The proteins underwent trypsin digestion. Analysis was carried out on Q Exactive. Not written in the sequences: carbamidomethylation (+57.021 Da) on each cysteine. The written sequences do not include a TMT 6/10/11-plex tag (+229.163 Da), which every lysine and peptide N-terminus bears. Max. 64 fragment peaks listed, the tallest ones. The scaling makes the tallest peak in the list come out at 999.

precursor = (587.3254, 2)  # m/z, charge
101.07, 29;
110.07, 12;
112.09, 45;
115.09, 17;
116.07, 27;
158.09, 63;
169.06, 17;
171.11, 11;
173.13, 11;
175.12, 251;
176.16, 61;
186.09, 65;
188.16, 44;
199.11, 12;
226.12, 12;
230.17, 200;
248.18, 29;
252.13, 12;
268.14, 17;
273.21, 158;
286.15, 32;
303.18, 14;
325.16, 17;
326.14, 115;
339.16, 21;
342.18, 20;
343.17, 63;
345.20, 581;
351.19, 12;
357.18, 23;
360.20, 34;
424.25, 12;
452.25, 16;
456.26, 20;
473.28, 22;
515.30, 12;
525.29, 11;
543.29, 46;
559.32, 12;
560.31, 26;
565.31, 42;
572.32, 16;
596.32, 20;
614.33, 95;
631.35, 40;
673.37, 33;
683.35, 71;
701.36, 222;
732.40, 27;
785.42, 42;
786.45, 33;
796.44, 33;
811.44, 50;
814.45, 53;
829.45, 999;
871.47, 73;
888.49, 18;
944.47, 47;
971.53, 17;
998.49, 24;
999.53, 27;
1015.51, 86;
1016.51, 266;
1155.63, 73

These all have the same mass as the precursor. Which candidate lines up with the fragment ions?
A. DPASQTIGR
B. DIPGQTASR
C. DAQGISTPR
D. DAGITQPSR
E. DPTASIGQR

Chosen: E (DPTASIGQR).

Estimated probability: 99%
Matched peaks:
175.12: y1
303.18: y2
360.20: y3
473.28: y4
560.31: y5
631.35: y6
732.40: y7
829.45: y8
345.20: b1
543.29: b3
614.33: b4
701.36: b5
814.45: b6
871.47: b7
999.53: b8
158.09: y1-17
286.15: y2-17
343.17: y3-17
456.26: y4-17
811.44: y8-18
525.29: b3-18
596.32: b4-18
683.35: b5-18
796.44: b6-18
515.30: a3
673.37: a5
786.45: a6
971.53: a8
171.11: internal IG
186.09: internal GQ
199.11: internal PT
357.18: internal PTAS
101.07: immonium Q
112.09: immonium R-17
230.17: cleaved tag